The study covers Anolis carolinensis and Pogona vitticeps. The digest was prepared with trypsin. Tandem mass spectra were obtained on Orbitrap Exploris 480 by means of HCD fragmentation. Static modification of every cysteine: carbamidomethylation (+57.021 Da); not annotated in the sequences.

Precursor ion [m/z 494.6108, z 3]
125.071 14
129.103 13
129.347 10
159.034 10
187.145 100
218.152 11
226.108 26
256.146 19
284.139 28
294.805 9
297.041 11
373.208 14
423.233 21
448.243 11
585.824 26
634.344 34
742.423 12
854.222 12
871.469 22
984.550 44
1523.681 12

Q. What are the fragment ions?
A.
y3 +PEK	373.208
y6 +NRV	742.423
y7 +E	871.469
y8 +L	984.550
y9++ +W	585.824
y10++ +P	634.344
y10+++	423.233
y1-H2O	129.103
a2	187.145
int PW-CO	256.146
int PW	284.139

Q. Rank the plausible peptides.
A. TIPWLENRVPEK
Probability correct: 99%